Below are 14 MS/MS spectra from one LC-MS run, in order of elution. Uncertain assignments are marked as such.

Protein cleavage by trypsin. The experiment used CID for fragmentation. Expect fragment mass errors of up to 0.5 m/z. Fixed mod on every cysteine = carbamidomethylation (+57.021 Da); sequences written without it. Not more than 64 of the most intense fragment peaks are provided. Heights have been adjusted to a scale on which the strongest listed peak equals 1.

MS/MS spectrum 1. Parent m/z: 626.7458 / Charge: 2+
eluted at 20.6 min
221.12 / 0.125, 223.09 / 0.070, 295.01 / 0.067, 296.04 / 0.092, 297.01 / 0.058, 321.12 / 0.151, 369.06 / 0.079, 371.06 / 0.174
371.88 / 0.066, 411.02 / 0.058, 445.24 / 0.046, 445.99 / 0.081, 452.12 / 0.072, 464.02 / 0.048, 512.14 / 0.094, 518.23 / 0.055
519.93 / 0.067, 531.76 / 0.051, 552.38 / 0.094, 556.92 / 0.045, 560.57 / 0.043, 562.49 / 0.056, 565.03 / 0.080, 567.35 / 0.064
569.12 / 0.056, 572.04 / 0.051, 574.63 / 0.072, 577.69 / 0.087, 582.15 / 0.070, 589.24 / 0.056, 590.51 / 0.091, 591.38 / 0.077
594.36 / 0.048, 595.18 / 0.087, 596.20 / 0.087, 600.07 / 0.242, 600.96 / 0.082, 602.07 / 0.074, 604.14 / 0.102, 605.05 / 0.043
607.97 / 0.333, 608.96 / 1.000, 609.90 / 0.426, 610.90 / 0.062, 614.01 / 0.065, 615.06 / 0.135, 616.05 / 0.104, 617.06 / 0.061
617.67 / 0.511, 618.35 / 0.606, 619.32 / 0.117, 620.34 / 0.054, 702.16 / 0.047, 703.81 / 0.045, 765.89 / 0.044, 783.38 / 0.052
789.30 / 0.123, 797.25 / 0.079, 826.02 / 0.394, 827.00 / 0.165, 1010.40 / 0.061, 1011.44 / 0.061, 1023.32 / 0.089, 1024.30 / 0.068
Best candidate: DNSM[Oxidation]SSYMSSK
How sure: confident
Modified residues: oxidation on M4
Elemental formula: C48H77N13O22S2
Intensity explained: 18%
Bonds covered: 6 of 10
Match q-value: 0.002
Stretches of unproven order: D1-N2, S3-M4, S9-K11
Peaks accounted for:
- y3, 321.12
- b4-18, 445.99
- y4, 452.12
- b4, 464.02
- y9^2, 512.14
- y5, 615.06
- precursor-18^2, 617.67
- y6, 702.16
- y7, 789.30
- y9, 1023.32
- y9 13C, 1024.30

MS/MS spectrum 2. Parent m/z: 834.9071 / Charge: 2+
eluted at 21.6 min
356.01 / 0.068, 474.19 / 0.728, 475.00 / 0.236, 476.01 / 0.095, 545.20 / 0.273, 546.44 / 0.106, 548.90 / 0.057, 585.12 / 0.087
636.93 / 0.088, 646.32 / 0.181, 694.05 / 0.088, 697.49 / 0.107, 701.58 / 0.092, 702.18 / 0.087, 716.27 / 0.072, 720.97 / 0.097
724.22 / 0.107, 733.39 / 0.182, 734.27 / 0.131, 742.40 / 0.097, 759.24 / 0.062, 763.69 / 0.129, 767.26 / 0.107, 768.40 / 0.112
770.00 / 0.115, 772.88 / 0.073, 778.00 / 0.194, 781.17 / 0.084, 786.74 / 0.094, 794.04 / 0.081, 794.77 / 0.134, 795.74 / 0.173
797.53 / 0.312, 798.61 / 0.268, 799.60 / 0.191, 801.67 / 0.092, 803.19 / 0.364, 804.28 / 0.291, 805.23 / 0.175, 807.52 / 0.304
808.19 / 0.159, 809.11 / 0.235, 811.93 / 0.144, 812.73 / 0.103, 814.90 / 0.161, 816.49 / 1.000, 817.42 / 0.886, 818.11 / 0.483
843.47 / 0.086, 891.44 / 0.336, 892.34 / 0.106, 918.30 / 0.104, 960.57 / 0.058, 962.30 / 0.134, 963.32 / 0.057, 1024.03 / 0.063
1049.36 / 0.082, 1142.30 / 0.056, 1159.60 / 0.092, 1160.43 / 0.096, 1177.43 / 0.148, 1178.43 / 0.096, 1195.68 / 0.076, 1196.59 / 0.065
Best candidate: LSSSSSASASASTAPTTR
How sure: confident
Modified residues: none
Elemental formula: C65H113N21O30
Intensity explained: 26%
Bonds covered: 7 of 17
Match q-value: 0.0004
Stretches of unproven order: L1-A7, S10-A11, P15-R18
Peaks accounted for:
- y4, 474.19
- y4 13C, 475.00
- y5, 545.20
- y6, 646.32
- y7-17, 716.27
- y7, 733.39
- y9, 891.44
- y9 13C, 892.34
- b11-18, 918.30
- y10, 962.30
- y10 13C, 963.32
- y11, 1049.36
- b14-18, 1177.43
- b14-18 13C, 1178.43
- b14, 1195.68
- b14 13C, 1196.59

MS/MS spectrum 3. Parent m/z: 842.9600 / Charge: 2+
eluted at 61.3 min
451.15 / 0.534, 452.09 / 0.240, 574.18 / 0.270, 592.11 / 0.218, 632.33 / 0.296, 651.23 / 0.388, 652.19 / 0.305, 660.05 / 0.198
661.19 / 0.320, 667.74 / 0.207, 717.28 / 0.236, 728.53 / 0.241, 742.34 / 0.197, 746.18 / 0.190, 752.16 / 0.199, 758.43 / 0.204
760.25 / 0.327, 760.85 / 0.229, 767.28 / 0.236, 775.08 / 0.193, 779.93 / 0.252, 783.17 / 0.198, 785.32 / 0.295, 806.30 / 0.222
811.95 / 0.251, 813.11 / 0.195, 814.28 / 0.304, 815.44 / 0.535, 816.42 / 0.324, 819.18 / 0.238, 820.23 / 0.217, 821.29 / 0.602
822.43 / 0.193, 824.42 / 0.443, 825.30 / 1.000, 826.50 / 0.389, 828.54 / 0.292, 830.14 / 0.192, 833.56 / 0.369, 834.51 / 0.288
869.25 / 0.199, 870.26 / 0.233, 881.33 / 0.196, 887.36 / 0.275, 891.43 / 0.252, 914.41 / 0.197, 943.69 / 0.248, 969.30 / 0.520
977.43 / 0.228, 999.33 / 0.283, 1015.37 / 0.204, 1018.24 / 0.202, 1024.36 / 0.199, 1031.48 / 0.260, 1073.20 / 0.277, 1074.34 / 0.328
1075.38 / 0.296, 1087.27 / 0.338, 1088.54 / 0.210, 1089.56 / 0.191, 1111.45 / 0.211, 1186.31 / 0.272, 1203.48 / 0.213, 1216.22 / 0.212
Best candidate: KVEAELQEALANLEK
How sure: fairly confident
Modified residues: none
Elemental formula: C73H125N19O26
Intensity explained: 8%
Bonds covered: 4 of 14
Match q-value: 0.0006
Stretches of unproven order: K1-L6, A9-L10, A11-K15
Peaks accounted for:
- y5, 574.18
- y7, 758.43
- precursor-18^2, 833.56
- y8, 887.36
- y9, 1015.37
- b10, 1111.45

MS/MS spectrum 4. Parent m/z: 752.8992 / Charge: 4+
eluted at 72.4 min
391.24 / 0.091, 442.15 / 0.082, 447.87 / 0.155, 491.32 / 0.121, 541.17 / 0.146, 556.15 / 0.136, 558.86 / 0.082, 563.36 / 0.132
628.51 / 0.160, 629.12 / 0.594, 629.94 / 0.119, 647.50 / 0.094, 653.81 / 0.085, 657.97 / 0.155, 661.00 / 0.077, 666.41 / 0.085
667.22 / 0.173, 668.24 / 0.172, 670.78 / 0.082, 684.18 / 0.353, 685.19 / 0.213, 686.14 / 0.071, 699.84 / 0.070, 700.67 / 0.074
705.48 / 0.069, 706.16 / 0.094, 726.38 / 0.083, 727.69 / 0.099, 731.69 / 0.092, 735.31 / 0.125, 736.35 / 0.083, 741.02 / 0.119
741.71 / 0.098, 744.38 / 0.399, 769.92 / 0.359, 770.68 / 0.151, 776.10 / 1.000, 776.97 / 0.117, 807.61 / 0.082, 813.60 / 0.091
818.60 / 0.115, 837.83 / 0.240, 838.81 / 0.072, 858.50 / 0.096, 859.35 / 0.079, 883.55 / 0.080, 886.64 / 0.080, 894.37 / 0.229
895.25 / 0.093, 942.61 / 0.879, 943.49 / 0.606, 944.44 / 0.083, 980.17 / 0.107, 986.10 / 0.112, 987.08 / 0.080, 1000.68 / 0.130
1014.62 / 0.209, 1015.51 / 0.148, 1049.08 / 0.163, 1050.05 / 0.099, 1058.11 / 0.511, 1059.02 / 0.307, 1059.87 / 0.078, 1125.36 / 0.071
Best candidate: WGVNVQPLSGSPANFQVYTALLKPHER
How sure: fairly confident
Modified residues: none
Elemental formula: C138H210N38O38
Intensity explained: 36%
Bonds covered: 7 of 26
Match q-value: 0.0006
Stretches of unproven order: W1-V5, P7-L8, S9-G10, P12-A13, N14-L22, K23-R27
Peaks accounted for:
- b5, 556.15
- b13^2, 647.50
- y5, 666.41
- b6-17, 667.22
- b6, 684.18
- y21^3, 776.10
- y14^2, 858.50
- b8, 894.37
- b8 13C, 895.25
- y16^2, 942.61
- y17^2, 986.10
- y18^2 or b19-18^2, 1014.62
- y19^2, 1058.11
- b11, 1125.36

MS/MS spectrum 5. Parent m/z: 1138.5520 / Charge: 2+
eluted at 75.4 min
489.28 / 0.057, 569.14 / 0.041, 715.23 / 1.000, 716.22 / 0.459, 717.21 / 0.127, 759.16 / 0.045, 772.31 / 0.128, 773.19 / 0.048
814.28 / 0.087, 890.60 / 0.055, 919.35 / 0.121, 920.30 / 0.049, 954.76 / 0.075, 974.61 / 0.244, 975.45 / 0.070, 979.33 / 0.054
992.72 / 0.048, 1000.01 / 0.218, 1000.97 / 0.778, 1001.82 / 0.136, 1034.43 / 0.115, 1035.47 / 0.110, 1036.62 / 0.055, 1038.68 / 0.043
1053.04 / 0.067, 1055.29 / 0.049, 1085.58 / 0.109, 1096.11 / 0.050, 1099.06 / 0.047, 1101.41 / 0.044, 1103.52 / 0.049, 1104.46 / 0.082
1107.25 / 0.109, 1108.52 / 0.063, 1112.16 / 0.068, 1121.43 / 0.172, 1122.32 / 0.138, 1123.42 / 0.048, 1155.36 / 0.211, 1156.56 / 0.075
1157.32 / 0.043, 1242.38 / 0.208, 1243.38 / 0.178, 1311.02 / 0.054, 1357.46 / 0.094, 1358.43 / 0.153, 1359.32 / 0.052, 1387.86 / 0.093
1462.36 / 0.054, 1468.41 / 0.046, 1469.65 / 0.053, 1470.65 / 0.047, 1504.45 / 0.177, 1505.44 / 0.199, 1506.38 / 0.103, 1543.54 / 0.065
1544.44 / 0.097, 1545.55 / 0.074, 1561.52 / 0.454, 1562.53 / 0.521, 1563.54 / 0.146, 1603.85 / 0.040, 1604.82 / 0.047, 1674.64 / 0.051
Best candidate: IYPLDAVFDSPEDVPEDVQK
How sure: confident
Modified residues: none
Elemental formula: C103H154N22O36
Intensity explained: 63%
Bonds covered: 9 of 19
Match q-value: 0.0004
Stretches of unproven order: I1-Y2, P3-D5, A6-V7, P11-D13, P15-E16, D17-K20
Peaks accounted for:
- y4, 489.28
- y10-18^2, 569.14
- y6, 715.23
- y6 13C, 716.22
- b7, 772.31
- b7 13C, 773.19
- y7, 814.28
- b8, 919.35
- b8 13C, 920.30
- y18^2, 1000.97
- b9, 1034.43
- b10-18, 1103.52
- b10, 1121.43
- b10 13C, 1122.32
- y10, 1155.36
- y11, 1242.38
- y11 13C, 1243.38
- y12, 1357.46
- y13, 1504.45
- y13 13C, 1505.44
- b14-18, 1543.54
- b14, 1561.52
- b14 13C, 1562.53
- y15, 1674.64

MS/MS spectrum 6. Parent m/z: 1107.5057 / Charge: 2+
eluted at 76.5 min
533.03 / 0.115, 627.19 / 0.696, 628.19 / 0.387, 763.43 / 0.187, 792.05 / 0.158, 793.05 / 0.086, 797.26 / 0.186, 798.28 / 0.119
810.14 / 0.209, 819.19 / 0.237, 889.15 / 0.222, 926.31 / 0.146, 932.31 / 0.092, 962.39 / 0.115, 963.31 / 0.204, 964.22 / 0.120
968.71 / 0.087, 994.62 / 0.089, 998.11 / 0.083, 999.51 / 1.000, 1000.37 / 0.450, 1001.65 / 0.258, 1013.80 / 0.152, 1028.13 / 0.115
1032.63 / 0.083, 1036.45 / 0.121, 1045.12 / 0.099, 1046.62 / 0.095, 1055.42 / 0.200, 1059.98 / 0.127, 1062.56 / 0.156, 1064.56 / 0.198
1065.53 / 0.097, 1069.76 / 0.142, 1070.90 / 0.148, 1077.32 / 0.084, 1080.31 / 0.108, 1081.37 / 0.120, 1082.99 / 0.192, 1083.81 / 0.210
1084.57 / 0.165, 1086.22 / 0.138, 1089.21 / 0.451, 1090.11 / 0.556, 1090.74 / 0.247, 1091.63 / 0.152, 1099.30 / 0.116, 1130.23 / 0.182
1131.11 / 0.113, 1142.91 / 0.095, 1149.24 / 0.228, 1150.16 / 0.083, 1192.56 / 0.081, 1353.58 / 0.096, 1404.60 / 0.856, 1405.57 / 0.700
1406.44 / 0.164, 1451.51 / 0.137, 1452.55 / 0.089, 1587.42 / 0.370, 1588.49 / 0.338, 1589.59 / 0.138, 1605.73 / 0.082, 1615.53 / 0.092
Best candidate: FDSGCGWPAFYEGLPGAINR
How sure: fairly confident
Modified residues: only the fixed ones
Elemental formula: C101H140N26O29S
Intensity explained: 31%
Bonds covered: 4 of 19
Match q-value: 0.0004
Stretches of unproven order: F1-W7, P8-Y11, G13-L14, P15-R20
Peaks accounted for:
- y6, 627.19
- b7-18, 792.05
- b7-18 13C, 793.05
- y8, 797.26
- y8 13C, 798.28
- b7, 810.14
- b8-18, 889.15
- y9, 926.31
- y13, 1404.60
- y13 13C, 1405.57
- b14, 1587.42
- b14 13C, 1588.49

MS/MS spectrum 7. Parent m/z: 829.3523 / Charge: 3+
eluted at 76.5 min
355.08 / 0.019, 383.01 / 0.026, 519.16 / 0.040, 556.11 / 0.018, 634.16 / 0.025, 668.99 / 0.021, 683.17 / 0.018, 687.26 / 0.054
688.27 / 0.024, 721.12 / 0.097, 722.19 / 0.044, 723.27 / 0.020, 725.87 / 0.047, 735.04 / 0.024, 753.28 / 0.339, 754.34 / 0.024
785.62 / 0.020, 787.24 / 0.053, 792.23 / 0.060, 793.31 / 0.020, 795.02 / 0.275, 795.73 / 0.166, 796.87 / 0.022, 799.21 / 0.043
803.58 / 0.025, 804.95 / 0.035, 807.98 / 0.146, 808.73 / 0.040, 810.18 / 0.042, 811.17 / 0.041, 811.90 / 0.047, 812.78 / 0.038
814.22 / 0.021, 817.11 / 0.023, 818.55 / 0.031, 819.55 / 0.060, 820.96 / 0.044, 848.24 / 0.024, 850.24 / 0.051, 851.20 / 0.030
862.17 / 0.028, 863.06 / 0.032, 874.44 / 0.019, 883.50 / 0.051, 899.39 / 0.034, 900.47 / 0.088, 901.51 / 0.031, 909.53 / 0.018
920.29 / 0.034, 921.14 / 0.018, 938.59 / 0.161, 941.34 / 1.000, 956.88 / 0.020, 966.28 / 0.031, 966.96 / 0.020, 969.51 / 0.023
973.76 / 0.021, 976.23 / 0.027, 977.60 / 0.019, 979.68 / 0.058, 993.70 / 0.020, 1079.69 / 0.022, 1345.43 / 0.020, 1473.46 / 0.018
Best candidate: DLVDIMYGENGPDFGAASDGDGDR
How sure: fairly confident
Modified residues: none
Elemental formula: C103H152N28O42S
Intensity explained: 17%
Bonds covered: 8 of 23
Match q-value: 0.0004
Stretches of unproven order: D1-M6, G8-E9, N10-F14, G15-A16, G20-R24
Peaks accounted for:
- y5, 519.16
- y6, 634.16
- b6, 687.26
- b6 13C, 688.27
- y7, 721.12
- y7 13C, 722.19
- y15^2, 725.87
- y8, 792.23
- y8 13C, 793.31
- b7, 850.24
- b7 13C, 851.20
- b17^2, 883.50
- y18^2, 900.47
- y10, 920.29
- y10 13C, 921.14

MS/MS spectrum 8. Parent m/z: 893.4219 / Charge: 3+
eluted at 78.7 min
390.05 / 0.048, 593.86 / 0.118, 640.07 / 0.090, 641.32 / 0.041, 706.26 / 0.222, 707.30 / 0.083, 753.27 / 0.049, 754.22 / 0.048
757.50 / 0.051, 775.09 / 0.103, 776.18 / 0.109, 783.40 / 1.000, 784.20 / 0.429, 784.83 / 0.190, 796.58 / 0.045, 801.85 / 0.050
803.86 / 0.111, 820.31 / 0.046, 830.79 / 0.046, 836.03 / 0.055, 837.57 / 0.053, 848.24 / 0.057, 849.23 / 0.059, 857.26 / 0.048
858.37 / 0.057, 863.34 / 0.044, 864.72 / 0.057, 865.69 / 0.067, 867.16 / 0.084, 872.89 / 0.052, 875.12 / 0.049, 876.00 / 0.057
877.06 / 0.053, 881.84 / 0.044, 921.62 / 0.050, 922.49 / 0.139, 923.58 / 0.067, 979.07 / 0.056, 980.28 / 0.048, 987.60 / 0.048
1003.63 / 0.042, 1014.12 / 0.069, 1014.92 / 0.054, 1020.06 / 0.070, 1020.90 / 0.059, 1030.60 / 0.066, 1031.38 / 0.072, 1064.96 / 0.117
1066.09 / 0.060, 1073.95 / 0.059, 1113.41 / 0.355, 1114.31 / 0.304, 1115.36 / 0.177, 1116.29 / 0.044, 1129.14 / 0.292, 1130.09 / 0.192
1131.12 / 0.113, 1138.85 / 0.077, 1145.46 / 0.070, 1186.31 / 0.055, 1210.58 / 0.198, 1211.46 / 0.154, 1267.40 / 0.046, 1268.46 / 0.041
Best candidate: WPLGWPVGGYPGPQGPYYCGVGADK
How sure: leaning
Also possible: WPIGWPVGGYPGPQGPYYCGVGADK (doubtful)
Peaks accounted for for the first candidate:
- y4, 390.05
- y11^2, 593.86
- b5, 640.07
- y7 or y13^2, 706.26
- b15^2 or y15-17^2, 775.09
- y15^2, 783.40
- y20^2, 1020.06
- b10, 1113.41
- b10 13C, 1114.31
- y10, 1129.14
- y10 13C, 1130.09
- y11, 1186.31
- b11, 1210.58
- b11 13C, 1211.46
- b12, 1267.40
- b12 13C, 1268.46

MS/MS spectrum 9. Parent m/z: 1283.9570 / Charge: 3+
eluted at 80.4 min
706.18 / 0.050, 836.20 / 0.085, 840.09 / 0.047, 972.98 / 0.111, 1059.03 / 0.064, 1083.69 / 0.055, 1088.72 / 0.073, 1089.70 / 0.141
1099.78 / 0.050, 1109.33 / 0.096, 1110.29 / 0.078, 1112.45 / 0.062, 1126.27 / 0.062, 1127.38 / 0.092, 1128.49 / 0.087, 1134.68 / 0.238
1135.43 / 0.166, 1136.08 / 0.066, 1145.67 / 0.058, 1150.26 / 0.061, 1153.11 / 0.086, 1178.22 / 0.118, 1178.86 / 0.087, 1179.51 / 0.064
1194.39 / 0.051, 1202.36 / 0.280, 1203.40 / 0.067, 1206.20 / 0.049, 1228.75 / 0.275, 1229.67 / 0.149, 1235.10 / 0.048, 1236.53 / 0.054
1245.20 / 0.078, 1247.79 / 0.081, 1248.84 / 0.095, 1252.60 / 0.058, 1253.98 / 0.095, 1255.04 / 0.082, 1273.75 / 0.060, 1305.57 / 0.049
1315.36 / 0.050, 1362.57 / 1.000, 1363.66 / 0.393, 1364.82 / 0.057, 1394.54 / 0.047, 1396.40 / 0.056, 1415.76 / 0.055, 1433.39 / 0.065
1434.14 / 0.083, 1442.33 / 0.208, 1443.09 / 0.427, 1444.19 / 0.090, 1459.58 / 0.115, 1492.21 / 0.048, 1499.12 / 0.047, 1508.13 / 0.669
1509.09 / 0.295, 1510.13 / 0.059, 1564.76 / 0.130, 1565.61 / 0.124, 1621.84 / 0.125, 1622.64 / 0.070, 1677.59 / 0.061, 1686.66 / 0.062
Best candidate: FVFSGANIMCPGLTSPGGALDEEVEAERPVAIMAEGK
How sure: tentative
Peaks accounted for:
- b8, 836.20
- b10, 1127.38
- y22^2, 1134.68
- y34^3, 1153.11
- y23^2, 1178.22
- y24^2, 1228.75
- y27^2, 1362.57
- b13, 1394.54
- y28^2, 1442.33
- b28-18^2 or b28-17^2, 1459.58
- y29^2, 1508.13
- b15-18 or y30^2, 1564.76

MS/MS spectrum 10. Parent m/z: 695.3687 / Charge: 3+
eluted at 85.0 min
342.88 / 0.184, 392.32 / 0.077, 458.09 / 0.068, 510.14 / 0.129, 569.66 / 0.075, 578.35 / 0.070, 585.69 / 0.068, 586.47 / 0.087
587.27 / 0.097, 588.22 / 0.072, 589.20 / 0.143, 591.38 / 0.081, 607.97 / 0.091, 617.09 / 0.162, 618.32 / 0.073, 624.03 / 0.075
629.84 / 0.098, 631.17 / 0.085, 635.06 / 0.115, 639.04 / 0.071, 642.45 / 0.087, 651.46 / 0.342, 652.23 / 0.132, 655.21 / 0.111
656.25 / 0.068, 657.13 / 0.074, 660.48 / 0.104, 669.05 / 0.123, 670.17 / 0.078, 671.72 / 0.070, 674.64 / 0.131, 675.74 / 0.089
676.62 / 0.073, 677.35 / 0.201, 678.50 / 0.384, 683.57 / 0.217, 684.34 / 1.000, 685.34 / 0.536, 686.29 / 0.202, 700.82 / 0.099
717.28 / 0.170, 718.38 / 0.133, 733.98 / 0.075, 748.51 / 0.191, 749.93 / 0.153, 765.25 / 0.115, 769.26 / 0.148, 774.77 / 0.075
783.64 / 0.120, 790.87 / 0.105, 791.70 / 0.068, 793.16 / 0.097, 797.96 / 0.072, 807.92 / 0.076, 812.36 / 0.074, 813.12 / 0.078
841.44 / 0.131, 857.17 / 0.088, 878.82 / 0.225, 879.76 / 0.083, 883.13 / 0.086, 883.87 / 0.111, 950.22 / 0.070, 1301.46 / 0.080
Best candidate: GDATMLQPTLMAAVPAILDR
How sure: fairly confident
Modified residues: none
Elemental formula: C90H154N24O28S2
Intensity explained: 38%
Bonds covered: 7 of 19
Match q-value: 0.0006
Stretches of unproven order: G1-L6, P8-T9, L10-A13, A16-I17, L18-R20
Peaks accounted for:
- y6^2, 342.88
- y7^2, 392.32
- y11^2, 585.69
- y5, 587.27
- b6, 589.20
- b13-18^2, 642.45
- b13^2, 651.46
- y6, 684.34
- y6 13C, 685.34
- b14^2, 700.82
- b7, 717.28
- y14^2, 748.51
- y7, 783.64
- b17^2, 841.44
- b13, 1301.46

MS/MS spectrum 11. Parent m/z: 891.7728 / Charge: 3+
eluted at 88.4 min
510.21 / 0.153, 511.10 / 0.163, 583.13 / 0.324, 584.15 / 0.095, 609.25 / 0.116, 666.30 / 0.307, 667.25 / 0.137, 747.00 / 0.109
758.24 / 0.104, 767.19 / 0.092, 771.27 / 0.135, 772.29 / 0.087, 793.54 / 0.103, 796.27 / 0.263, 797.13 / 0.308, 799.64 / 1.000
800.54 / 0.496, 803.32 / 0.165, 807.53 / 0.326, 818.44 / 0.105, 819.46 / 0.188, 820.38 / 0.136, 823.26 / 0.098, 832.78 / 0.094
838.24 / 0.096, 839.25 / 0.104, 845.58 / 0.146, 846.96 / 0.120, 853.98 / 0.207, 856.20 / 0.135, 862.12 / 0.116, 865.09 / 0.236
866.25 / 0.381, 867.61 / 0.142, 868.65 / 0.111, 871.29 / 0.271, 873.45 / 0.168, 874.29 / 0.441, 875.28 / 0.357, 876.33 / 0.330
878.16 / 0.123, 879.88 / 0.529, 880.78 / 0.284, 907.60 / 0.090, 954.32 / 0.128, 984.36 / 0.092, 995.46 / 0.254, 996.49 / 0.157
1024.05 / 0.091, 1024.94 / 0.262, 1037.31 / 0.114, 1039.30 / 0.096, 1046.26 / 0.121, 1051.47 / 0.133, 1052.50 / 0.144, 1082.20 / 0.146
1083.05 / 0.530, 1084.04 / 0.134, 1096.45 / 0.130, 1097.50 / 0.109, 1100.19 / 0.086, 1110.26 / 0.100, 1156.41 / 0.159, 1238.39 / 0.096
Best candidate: NPEEIPWGQAGAEIVVESTGVFTDK
How sure: fairly confident
Modified residues: none
Elemental formula: C119H181N29O41
Intensity explained: 17%
Bonds covered: 9 of 24
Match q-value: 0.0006
Stretches of unproven order: N1-I5, P6-W7, G8-Q9, A10-I14, V16-S18, F22-K25
Peaks accounted for:
- y4, 510.21
- b5, 583.13
- b5 13C, 584.15
- y5, 609.25
- y6, 666.30
- y6 13C, 667.25
- b14^2, 747.00
- y7, 767.19
- b15^2, 796.27
- b7, 866.25
- b9, 1051.47

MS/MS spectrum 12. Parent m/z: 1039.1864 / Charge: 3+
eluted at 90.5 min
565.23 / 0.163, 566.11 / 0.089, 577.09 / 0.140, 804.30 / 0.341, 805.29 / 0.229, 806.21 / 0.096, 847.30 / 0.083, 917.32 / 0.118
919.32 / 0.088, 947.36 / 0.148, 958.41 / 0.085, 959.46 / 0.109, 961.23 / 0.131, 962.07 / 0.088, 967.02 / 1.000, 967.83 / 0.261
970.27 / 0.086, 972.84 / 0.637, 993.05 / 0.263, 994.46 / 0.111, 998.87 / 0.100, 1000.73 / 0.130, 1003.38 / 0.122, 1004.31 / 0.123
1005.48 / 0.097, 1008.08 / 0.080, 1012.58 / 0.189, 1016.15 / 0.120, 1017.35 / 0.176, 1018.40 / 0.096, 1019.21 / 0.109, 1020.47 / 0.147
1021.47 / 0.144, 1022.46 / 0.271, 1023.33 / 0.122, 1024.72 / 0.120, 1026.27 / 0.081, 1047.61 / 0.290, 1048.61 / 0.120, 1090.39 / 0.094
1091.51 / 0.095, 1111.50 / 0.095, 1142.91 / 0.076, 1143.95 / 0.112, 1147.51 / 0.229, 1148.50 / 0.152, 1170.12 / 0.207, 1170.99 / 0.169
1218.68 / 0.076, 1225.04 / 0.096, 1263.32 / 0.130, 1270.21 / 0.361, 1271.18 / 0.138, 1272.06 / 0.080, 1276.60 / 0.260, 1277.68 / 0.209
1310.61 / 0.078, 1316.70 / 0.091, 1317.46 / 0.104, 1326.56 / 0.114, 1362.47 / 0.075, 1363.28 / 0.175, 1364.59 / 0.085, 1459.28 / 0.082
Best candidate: TVPPAVPGIMFLSGGQSEEEATLNLNAMNK
How sure: fairly confident
Modified residues: none
Elemental formula: C135H219N35O45S2
Intensity explained: 17%
Bonds covered: 8 of 29
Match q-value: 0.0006
Stretches of unproven order: T1-V6, P7-I9, M10-F11, L12-S13, G14-T22, N24-L25, N26-A27, M28-K30
Peaks accounted for:
- b6, 565.23
- y5, 577.09
- y7, 804.30
- y7 13C, 805.29
- y8, 917.32
- y19^2, 1003.38
- y21^2, 1142.91
- b25^2, 1270.21
- b13, 1310.61
- b27^2, 1362.47

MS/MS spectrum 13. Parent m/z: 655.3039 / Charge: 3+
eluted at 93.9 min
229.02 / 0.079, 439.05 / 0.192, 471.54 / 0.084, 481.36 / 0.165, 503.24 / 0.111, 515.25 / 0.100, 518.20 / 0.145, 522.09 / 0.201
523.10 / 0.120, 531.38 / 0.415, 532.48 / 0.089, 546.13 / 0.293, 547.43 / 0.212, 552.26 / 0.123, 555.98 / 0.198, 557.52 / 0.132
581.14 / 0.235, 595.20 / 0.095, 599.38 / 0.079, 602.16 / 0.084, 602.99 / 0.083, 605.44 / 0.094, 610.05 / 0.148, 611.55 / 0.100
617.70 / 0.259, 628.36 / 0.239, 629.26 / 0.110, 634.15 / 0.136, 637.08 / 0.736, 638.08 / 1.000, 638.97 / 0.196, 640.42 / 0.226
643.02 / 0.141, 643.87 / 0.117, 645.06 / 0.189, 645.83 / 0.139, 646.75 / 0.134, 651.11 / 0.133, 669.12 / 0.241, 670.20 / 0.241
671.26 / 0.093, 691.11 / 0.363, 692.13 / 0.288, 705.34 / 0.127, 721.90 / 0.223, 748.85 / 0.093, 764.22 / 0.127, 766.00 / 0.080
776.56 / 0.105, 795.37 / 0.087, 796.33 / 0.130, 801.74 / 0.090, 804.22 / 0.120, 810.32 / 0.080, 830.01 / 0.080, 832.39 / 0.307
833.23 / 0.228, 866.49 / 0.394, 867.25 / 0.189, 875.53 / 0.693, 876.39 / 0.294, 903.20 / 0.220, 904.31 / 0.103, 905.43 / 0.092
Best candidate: DVMDMVLVTQYFDTMR
How sure: confident
Modified residues: none
Elemental formula: C85H134N20O27S3
Intensity explained: 34%
Bonds covered: 8 of 15
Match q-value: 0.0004
Stretches of unproven order: D1-V2, M3-V6, T9-Q10, D13-T14, M15-R16
Peaks accounted for:
- y4, 522.09
- y8^2, 531.38
- y10^2, 637.08
- y5-18, 651.11
- y5, 669.12
- b6, 691.11
- b12^2, 721.90
- b7, 804.22
- b14^2, 830.01
- y6, 832.39
- y14-18^2, 866.49
- y14^2, 875.53
- b8, 903.20
- b8 13C, 904.31

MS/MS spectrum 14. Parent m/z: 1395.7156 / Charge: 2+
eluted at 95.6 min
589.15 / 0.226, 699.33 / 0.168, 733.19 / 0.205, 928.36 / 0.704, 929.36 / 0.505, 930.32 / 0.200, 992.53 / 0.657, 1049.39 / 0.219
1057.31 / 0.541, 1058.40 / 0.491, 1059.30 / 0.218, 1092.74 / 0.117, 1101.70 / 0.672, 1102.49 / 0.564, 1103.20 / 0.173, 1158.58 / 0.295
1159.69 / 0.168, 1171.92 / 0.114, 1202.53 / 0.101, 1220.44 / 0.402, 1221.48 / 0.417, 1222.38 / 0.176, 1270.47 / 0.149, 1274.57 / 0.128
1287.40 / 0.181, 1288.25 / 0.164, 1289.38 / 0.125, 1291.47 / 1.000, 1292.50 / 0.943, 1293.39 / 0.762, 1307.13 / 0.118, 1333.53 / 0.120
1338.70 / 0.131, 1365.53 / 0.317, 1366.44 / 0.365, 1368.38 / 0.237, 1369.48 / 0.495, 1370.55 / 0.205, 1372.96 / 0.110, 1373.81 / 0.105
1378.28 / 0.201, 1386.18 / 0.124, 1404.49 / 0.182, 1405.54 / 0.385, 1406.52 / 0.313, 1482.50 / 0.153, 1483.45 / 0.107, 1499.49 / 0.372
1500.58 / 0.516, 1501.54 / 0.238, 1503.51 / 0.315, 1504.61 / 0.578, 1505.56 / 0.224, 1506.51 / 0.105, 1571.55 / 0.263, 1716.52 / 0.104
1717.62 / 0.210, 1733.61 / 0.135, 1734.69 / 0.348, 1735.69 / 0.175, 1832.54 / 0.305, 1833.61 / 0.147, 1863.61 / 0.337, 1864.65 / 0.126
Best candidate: AFADALPSWDNVVIAYEPVWAIGTGK
How sure: fairly confident
Modified residues: none
Elemental formula: C132H192N30O37
Intensity explained: 41%
Bonds covered: 7 of 25
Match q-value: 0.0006
Stretches of unproven order: A1-L6, P7-V12, P18-K26
Peaks accounted for:
- b6, 589.15
- y9, 928.36
- y9 13C, 929.36
- y10, 1057.31
- y20^2, 1101.70
- y11, 1220.44
- b12-17, 1270.47
- b12, 1287.40
- b12 13C, 1288.25
- y12, 1291.47
- y12 13C, 1292.50
- b13-18, 1368.38
- b13-17, 1369.48
- b13-17 13C, 1370.55
- y13, 1404.49
- b14-17, 1482.50
- b14-17 13C, 1483.45
- b14, 1499.49
- y14, 1503.51
- b16, 1733.61